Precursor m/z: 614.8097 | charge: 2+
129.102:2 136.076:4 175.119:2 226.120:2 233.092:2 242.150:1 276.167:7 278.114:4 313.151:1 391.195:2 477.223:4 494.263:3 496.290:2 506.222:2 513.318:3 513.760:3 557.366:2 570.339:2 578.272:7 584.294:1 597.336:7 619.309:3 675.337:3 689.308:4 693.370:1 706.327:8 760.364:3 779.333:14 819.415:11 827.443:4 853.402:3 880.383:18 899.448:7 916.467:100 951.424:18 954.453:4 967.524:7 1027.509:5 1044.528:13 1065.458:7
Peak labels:
y1	175.119
int. PQ	226.120
int. LQ	242.150
b3	313.151
y4	477.223
y9-H2O++	513.760
y5	578.272
y6-NH3	689.308
y6	706.327
y7	819.415
y8-NH3	899.448
y8	916.467
y9-NH3	1027.509
y9	1044.528
Interpretation: SPQPLQTGMNR
ID confidence: secure, 99%
Mass error: +1.5 ppm | Share of listed intensity explained: 57% | Bond coverage: 7 of 10 | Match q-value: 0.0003 | Source protein: Uncharacterized protein (PPAR00522_LOCUS220, A0A7S0UMV4) | Order taken from the database: S1-P2, G8-N10

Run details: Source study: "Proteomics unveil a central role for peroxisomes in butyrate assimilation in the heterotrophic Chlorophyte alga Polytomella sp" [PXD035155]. The analysed material came from Polytomella sp. SAG 198.80. Sample conditions: strain: SAG 198.80; material: cells; medium: HBP medium with butyrate (1 gC/L); time: exponential growth phase. Proteins were digested with trypsin. Spectra from Q Exactive HF.